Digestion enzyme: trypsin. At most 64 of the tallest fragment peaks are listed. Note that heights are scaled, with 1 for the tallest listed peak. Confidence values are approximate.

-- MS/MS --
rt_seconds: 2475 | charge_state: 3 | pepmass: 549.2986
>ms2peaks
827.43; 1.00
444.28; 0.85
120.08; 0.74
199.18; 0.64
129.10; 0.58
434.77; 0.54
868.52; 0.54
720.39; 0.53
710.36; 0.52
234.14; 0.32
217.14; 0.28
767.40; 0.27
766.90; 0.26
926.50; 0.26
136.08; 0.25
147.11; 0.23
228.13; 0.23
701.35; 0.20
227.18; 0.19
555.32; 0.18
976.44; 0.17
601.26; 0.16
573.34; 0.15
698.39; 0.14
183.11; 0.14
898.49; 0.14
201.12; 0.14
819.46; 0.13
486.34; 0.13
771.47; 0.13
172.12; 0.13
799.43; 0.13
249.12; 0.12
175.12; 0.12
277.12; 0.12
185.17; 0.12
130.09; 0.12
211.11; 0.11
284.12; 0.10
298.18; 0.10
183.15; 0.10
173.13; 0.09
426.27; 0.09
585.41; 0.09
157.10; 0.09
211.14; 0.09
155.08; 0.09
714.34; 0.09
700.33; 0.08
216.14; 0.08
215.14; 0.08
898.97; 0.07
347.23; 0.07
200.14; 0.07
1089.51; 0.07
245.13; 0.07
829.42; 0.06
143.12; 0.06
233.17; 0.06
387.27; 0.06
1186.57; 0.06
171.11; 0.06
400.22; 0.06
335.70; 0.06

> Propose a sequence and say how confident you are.
LIERDAEVFEPLSK (0.99)

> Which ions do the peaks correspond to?
b7 827.43 | y4 444.28 | Imm-F 120.08 | a2 199.18 | y1-18 129.10 | y6 720.39 | y12(2+) 710.36 | y2 234.14 | y13(2+) isotope 767.40 | y13(2+) 766.90 | b8 926.50 | y1 147.11 | y12-18(2+) 701.35 | b2 227.18 | y5-18 555.32 | b6 698.39 | internal LS-18 183.11 | internal LS 201.12 | y7 819.46 | a7 799.43 | internal FE-28 249.12 | internal FE 277.12 | y1-17 130.09 | internal PLS 298.18 | internal PL-28 183.15 | internal LS-28 173.13 | y4-18 426.27 | internal PL 211.14 | y2-18 216.14 | y3 347.23

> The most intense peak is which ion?
Assignment for m/z 827.43: b7, i.e. the first 7 residues (LIERDAE), charge 1+.

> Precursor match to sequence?
Theoretical m/z 549.2980; mass error +1.0 ppm.

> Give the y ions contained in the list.
y1, y2, y3, y4, y6, y7, y12 and y13.

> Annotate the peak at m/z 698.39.
What appears at m/z 698.39 is b6, namely the first 6 residues (LIERDA), charge 1+.